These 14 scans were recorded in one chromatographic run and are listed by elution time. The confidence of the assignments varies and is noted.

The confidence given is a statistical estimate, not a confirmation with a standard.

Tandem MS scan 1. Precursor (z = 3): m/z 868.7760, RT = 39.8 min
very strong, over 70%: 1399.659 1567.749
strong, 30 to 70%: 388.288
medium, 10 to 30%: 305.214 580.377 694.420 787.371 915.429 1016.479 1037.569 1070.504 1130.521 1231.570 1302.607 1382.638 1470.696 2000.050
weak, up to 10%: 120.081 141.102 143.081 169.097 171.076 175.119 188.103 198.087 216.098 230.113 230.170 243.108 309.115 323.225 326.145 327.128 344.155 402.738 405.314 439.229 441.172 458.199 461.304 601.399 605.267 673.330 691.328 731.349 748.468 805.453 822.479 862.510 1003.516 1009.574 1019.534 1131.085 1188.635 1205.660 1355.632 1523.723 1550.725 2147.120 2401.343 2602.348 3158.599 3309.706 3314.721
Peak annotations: imm F 120.081; int PA-CO 141.102; int PA 169.097; y_1 175.119; a_2 188.103; b_2-H2O 198.087; b_2 216.098; int TQ 230.113; int QN 243.108; tag ion 305.214; b_3-H2O 326.145; b_3-NH3 327.128; b_3 344.155; y_3 439.229; b_4-NH3 441.172; b_4 458.199; int FK(+304.21) 580.377; int K(+304.21)PA 601.399; b_5 605.267; y_5 673.330; y_12-H2O(2+) 691.328; int NFK(+304.21) 694.420; int FK(+304.21)PA 748.468; y_6 787.371; int QNFK(+304.21) 822.479; y_7 915.429; a_6 1009.574; y_8 1016.479; b_6 1037.569; y_9 1130.521; y_17(2+) 1131.085; b_8-NH3 1188.635; b_8 1205.660; y_10 1231.570; y_11 1302.607; y_12-NH3 1382.638; y_12 1399.659; y_13 1470.696; y_14-NH3 1550.725; y_14 1567.749; y_15 2000.050; y_16 2147.120
Likeliest peptide: NTQNFK(+304.21)PAPATNTQNYATYR
Conf.: 99%
Close rivals: none in contention
PTMs: a TMTpro tag on K6 | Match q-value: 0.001 | Species: Rattus norvegicus | Measured neutral mass: 2603.306 Da

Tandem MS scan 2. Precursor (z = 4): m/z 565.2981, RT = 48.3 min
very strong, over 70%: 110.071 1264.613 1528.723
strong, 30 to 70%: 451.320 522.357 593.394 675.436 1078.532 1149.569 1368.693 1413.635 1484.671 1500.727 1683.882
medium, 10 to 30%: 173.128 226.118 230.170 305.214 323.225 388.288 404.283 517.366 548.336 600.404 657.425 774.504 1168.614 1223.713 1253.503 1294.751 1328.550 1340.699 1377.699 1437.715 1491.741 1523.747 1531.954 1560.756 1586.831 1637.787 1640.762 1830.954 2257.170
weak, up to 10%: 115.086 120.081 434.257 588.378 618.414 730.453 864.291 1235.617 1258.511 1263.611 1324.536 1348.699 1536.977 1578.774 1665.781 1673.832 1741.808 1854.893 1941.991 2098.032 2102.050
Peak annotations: imm H 110.071; tag ion 305.214; b_1 404.283; y_1 451.320; b_2 517.366; y_2 522.357; y_3 593.394; b_3-H2O 600.404; b_3 618.414; b_4-H2O 657.425; b_4 675.436; y_4 730.453; b_5 774.504; b_9 1168.614; a_11 1340.699; b_11 1368.693; y_10 1413.635; y_11 1484.671; a_12 1500.727; b_12 1528.723; a_13 1637.787; y_13 1640.762; b_13 1665.781; y_14 1741.808; y_15 1854.893
Likeliest peptide: (+304.21)-VLTGVAGEDAEC(+57.02)HAAK(+304.21) and a sodium ion in place of a proton (+21.982 Da), position not fixed by the fragments
Conf.: 90%
Close rivals: none in contention
Measured neutral mass: 2257.163 Da

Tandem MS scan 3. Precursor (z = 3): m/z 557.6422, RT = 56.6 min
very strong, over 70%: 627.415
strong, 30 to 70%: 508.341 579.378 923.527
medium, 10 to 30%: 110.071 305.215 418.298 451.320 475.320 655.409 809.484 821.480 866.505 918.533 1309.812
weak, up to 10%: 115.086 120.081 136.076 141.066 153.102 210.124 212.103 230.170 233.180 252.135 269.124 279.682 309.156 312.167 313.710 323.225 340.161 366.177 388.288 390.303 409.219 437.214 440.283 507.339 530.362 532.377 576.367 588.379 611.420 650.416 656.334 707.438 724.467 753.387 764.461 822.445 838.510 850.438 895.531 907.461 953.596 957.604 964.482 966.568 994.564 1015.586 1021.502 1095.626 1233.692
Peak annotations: int PGG 212.103; int PPG 252.135; int PGGG 269.124; tag ion 305.215; int PPGG 309.156; int PGGGA 340.161; int PPGGG 366.177; a_1 390.303; b_1 418.298; int PPGGGA 437.214; y_1 451.320; b_2 475.320; y_2 508.341; y_3 579.378; y_4 650.416; b_4-H3PO4 655.409; b_3 656.334; y_5 707.438; b_4 753.387; y_6 764.461; b_6-H3PO4 809.484; y_7 821.480; a_5 822.445; b_5 850.438; b_7-H3PO4 866.505; b_6 907.461; y_8 918.533; b_8-H3PO4 923.527; b_7 964.482; b_9-H3PO4 994.564; y_9 1015.586; b_8 1021.502
Likeliest peptide: (+304.21)-LGT(+79.97)PPGGGAAGK(+304.21)
Conf.: 99%
Close rivals: none in contention
PTMs: a TMTpro tag on the N-terminus, phosphorylation on T3 and a TMTpro tag on K12 | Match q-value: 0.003 | Species: Rattus norvegicus | Measured neutral mass: 1669.905 Da

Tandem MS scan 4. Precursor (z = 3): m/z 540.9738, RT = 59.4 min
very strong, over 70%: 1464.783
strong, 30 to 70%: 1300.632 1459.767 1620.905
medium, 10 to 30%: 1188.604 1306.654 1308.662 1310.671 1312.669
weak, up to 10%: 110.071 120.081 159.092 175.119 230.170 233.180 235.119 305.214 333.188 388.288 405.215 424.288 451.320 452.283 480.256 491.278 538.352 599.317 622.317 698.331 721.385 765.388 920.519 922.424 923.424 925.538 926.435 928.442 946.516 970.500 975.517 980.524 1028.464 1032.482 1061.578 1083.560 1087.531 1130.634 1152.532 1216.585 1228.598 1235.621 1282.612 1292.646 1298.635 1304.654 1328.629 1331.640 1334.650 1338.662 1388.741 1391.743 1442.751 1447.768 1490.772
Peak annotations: no assignments
Likeliest peptide: unidentified
Measured neutral mass: 1619.900 Da

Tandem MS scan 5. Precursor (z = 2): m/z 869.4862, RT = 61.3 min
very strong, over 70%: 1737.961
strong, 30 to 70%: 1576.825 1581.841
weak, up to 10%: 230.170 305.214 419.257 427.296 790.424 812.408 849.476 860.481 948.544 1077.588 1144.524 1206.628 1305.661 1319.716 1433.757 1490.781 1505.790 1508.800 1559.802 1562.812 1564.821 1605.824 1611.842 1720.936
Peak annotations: no assignments
Likeliest peptide: none found
Measured neutral mass: 1736.958 Da

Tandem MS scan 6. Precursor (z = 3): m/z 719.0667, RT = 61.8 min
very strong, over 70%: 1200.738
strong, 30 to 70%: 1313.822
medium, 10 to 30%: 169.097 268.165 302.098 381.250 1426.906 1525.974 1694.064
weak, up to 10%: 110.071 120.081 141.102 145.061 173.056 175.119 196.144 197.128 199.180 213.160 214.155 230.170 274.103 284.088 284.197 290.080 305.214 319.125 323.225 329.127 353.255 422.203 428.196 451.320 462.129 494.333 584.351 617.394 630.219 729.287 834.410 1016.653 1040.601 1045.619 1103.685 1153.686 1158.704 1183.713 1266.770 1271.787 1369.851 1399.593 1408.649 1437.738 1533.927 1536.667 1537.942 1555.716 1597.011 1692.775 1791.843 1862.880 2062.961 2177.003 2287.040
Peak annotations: int PA-CO 141.102; a_2 145.061; int PA 169.097; b_2 173.056; y_1 175.119; int VI 213.160; int PAV 268.165; a_3 274.103; b_3-H2O 284.088; int AVI 284.197; int EC(+57.02) 290.080; b_3 302.098; tag ion 305.214; int C(+57.02)PA 329.127; int PAVI 381.250; int C(+57.02)PAV 428.196; b_4 462.129; int PAVII 494.333; y_5 584.351; int PSK(+304.21) 617.394; b_6 630.219; b_7 729.287; y_6 1016.653; y_7 1103.685; y_8-NH3 1183.713; y_8 1200.738; y_9 1313.822; y_10 1426.906; y_11 1525.974; y_12 1597.011; y_13 1694.064
Likeliest peptide: DGEC(+57.02)PAVIIPSK(+304.21)PLAQR
Conf.: 99%
Close rivals: none in contention
PTMs: carbamidomethylation on C4 and a TMTpro tag on K12 | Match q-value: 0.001 | Species: Rattus norvegicus | Measured neutral mass: 2154.178 Da

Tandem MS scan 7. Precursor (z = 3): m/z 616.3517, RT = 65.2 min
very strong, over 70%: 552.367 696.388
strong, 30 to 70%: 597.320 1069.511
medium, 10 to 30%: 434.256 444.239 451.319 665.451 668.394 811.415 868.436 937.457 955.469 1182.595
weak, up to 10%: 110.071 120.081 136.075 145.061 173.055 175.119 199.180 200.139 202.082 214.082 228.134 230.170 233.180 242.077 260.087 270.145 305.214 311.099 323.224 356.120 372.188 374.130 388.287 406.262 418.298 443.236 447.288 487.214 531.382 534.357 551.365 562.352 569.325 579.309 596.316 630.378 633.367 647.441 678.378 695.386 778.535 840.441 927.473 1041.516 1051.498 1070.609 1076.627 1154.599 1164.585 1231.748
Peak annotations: imm Y 136.075; int GS 145.061; int N(+0.98)G 173.055; int NL-CO 200.139; int SN 202.082; int NL 228.134; int N(+0.98)GS-H2O 242.077; int N(+0.98)GS 260.087; tag ion 305.214; int GSNL 372.188; int N(+0.98)GSN 374.130; a_1 406.262; b_1 434.256; y_1 451.319; y_2-H2O 534.357; y_2 552.367; a_2 569.325; b_2-H2O 579.309; b_2 597.320; y_3-H2O 647.441; y_3 665.451; a_3 668.394; b_3-H2O 678.378; b_3 696.388; y_4 778.535; b_4 811.415; a_5 840.441; b_5 868.436; a_6 927.473; b_6-H2O 937.457; b_6 955.469; a_7 1041.516; b_7-H2O 1051.498; b_7 1069.511; a_8 1154.599; b_8-H2O 1164.585; b_8 1182.595
Likeliest peptide: (+304.21)-EYVN(+0.98)GSNLITK(+304.21)
Conf.: 99%
Close rivals: none in contention
PTMs: a TMTpro tag on the N-terminus, deamidation on N4 and a TMTpro tag on K11 | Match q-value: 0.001 | Species: Rattus norvegicus | Measured neutral mass: 1846.033 Da

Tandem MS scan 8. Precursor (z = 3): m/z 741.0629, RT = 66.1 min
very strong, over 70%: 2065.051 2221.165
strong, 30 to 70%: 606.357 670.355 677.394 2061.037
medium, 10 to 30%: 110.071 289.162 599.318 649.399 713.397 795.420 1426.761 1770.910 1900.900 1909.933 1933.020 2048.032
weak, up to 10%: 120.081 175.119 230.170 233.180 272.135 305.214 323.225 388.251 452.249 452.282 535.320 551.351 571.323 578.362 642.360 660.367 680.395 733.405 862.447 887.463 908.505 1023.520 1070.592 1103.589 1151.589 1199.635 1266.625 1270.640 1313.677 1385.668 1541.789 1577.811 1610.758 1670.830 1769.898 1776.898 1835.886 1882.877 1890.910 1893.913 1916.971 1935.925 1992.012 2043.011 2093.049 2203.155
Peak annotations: imm F 120.081; y_1 175.119; y_2-NH3 272.135; y_2 289.162; tag ion 305.214; b_1 452.282; b_2 551.351; b_3 680.395; b_4 795.420; b_5 908.505; y_6 1070.592; b_7 1151.589; y_7 1199.635; y_8 1313.677; y_9 1426.761; y_10 1541.789; y_11 1670.830; y_12 1769.898; b_11 1933.020; prec 2221.165
Likeliest peptide: (+304.21)-FVEDLNESFK(+304.21)DNR
Conf.: 99%
Close rivals: none in contention
PTMs: a TMTpro tag on the N-terminus and a TMTpro tag on K10 | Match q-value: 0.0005 | Measured neutral mass: 2220.167 Da

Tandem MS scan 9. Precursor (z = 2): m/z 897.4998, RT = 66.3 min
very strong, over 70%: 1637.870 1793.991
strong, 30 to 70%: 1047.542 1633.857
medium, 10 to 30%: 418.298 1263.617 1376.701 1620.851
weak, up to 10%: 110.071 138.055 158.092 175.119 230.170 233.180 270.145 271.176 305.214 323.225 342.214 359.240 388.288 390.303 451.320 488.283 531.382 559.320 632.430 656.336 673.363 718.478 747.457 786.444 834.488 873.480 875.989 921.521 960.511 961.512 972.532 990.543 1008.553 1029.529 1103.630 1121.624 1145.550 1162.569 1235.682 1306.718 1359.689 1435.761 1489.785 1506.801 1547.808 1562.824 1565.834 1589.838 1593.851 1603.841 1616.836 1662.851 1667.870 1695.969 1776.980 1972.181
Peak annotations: y_1-NH3 158.092; y_1 175.119; y_2-NH3 271.176; tag ion 305.214; y_3-NH3 342.214; y_3 359.240; a_1 390.303; b_1 418.298; y_4 488.283; b_2 531.382; y_5 559.320; b_3 632.430; y_6-NH3 656.336; y_6 673.363; b_4 747.457; y_7 786.444; b_5 834.488; y_8 873.480; b_6 921.521; y_9 960.511; b_7-H2O 990.543; b_7 1008.553; y_10-H2O 1029.529; y_10 1047.542; b_8-H2O 1103.630; y_11-NH3 1145.550; y_11 1162.569; b_9 1235.682; y_12 1263.617; b_10 1306.718; y_13 1376.701; b_11 1435.761; b_12 1506.801; prec 1793.991
Likeliest peptide: (+304.21)-IITDSSSLNAEAIR
Conf.: 99%
Close rivals: none in contention
PTMs: a TMTpro tag on the N-terminus | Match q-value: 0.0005 | Species: Rattus norvegicus | Measured neutral mass: 1792.985 Da

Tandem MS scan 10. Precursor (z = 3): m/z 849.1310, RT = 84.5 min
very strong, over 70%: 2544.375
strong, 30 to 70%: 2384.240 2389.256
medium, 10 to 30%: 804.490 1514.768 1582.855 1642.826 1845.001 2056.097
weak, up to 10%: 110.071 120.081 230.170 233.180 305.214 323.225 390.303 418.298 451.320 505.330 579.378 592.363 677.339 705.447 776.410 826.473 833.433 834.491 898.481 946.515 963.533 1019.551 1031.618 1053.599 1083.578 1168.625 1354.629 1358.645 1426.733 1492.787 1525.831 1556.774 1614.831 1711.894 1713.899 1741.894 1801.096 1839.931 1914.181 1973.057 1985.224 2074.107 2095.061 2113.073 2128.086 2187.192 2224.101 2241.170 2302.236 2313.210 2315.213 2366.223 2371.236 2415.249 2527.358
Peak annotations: imm F 120.081; tag ion 305.214; a_1 390.303; b_1 418.298; y_1 451.320; b_2 505.330; y_2 579.378; b_3 592.363; b_4 705.447; y_4 804.490; b_5 834.491; b_6 963.533; y_6 1031.618; y_7 1168.625; b_11 1514.768; y_10 1525.831; y_11 1582.855; a_12 1614.831; b_12 1642.826; y_12 1711.894; a_13 1713.899; b_13 1741.894; b_16 2095.061; y_16 2128.086
Likeliest peptide: (+304.21)-LSSIEEGPLFDQVPQQK(+304.21) with a sodium ion in place of a proton (+21.982 Da); the site is not settled
Conf.: 90%
Close rivals: none in contention
Species: Rattus norvegicus | Measured neutral mass: 2544.371 Da

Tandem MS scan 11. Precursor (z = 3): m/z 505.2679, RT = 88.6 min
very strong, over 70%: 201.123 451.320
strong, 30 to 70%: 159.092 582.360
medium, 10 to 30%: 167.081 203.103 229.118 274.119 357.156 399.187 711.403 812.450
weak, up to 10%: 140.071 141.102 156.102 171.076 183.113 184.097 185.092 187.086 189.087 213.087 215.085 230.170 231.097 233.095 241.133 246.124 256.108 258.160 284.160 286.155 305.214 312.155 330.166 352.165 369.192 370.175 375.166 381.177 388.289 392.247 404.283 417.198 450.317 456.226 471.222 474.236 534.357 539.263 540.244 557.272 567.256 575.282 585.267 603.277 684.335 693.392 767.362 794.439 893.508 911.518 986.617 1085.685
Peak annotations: imm W 159.092; int TS-H2O 171.076; int TS 189.087; a_2 201.123; int TE-CO 203.103; int TE-H2O 213.087; b_2 229.118; int TE 231.097; int SW-CO 246.124; int SW-H2O 256.108; int WV-CO 258.160; int SW 274.119; int WV 286.155; tag ion 305.214; b_3-H2O 312.155; b_3 330.166; int TSW-H2O 357.156; int TSW 375.166; b_4-H2O 399.187; b_4 417.198; y_1 451.320; int TSWV 474.236; a_5 575.282; y_2 582.360; b_5-H2O 585.267; b_5 603.277; b_6-H2O 684.335; y_3-H2O 693.392; y_3 711.403; y_4-H2O 794.439; y_4 812.450; y_5-H2O 893.508; y_5 911.518
Likeliest peptide: DLTSWVTEMK(+304.21)
Conf.: 99%
Close rivals: none in contention
PTMs: a TMTpro tag on K10 | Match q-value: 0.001 | Measured neutral mass: 1512.782 Da

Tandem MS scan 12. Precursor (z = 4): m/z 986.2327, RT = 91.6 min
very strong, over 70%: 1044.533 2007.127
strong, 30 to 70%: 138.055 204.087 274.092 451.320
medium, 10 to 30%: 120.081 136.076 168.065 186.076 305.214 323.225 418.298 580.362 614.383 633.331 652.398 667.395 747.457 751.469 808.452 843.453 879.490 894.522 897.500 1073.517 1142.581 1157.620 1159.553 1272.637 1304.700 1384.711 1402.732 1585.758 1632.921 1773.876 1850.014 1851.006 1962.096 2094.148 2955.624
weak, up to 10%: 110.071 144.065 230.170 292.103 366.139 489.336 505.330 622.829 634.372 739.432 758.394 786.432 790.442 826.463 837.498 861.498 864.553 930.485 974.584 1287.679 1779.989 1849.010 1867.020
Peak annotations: imm F 120.081; imm Y 136.076; tag ion 305.214; b_1 418.298; y_1 451.320; b_2 489.336; y_2 614.383; b_3 652.398; b_4 739.432; y_4 786.432; b_5-H2O 808.452; b_5 826.463; y_5 843.453; b_6-H2O 879.490; b_6 897.500; y_6 930.485; b_7 1044.533; b_8 1157.620; y_9 1159.553; y_10 1272.637; b_11-H2O 1384.711; b_11 1402.732
Likeliest peptide: (+304.21)-LAYSSAM(+15.99)LSSAESSLDFSQSSSLLN(+0.98)GGSGGDYK(+304.21)
Conf.: 90%
Close rivals: none in contention
PTMs: a TMTpro tag on the N-terminus, oxidation on M7, deamidation on N25 and a TMTpro tag on K33 | Species: Rattus norvegicus | Measured neutral mass: 3940.902 Da

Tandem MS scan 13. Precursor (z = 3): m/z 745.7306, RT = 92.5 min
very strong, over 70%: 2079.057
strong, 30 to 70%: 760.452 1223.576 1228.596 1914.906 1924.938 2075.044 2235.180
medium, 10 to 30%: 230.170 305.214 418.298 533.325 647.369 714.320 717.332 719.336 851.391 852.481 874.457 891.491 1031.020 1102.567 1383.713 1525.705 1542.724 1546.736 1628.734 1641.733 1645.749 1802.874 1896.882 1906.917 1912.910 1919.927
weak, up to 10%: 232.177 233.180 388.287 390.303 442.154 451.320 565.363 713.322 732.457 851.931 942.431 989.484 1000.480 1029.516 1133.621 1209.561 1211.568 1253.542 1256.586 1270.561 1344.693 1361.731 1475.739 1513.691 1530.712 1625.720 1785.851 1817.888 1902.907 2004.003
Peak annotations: tag ion 305.214; a_1 390.303; b_1 418.298; y_1 451.320; b_2 533.325; y_2 565.363; b_3 647.369; a_4 732.457; b_4 760.452; y_12(2+) 851.931; y_5 852.481; b_5 891.491; y_6 989.484; y_7 1102.567; b_7 1133.621; y_9 1344.693; b_9 1383.713; y_10 1475.739; y_13 1817.888; prec 2235.180
Likeliest peptide: (+304.21)-LDNLMLELDGTENK(+304.21) with a sodium ion in place of a proton (+21.982 Da) (unlocalised)
Conf.: 90%
Close rivals: none in contention
Species: Rattus norvegicus | Measured neutral mass: 2234.170 Da

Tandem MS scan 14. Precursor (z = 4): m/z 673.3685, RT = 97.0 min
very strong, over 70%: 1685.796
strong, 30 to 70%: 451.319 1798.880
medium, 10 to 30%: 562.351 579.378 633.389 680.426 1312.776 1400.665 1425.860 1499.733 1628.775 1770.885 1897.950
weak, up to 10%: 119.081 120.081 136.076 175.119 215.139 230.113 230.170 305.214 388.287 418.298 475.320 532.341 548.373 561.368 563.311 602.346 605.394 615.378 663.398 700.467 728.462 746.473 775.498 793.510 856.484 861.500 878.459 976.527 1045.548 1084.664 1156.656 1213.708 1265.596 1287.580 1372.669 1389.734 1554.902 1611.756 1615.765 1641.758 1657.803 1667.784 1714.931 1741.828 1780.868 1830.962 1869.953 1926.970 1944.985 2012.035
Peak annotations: int TI 215.139; int TQ 230.113; tag ion 305.214; b_1 418.298; y_1 451.319; b_2 475.320; b_3 532.341; y_2-H2O 561.368; y_2-NH3 562.351; y_2 579.378; a_4 605.394; b_4-H2O 615.378; b_4 633.389; y_3-NH3 663.398; y_3 680.426; b_5-H2O 728.462; b_5 746.473; y_4-H2O 775.498; y_4 793.510; b_6 861.500; b_7 976.527; y_8 1213.708; b_9 1265.596; y_9 1312.776; y_10 1425.860; y_11 1554.902; b_12 1628.775; a_13 1657.803; b_13-H2O 1667.784; b_13 1685.796; y_12 1714.931; a_14 1770.885; b_14-H2O 1780.868; b_14 1798.880; a_15 1869.953; b_15 1897.950; y_14-H2O 1926.970; y_14 1944.985
Likeliest peptide: (+304.21)-LGGTIDDC(+57.02)ELVEGLVLTQK(+304.21) and a sodium ion in place of a proton (+21.982 Da), position not fixed by the fragments
Conf.: 90%
Close rivals: none in contention
Species: Rattus norvegicus | Measured neutral mass: 2689.445 Da

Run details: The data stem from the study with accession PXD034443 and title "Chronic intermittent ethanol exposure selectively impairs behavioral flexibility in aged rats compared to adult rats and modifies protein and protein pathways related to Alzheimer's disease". The sample comes from Rattus norvegicus. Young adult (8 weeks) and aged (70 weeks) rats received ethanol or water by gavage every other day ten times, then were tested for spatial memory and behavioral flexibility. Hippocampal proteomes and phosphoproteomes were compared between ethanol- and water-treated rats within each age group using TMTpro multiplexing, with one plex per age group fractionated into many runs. Sample conditions: material: hippocampus; time: young adult (8 weeks old at start); tmt mix: ethanol gavage and water gavage rats; fraction: 24. Proteolysis: trypsin. Measured on Q Exactive HF.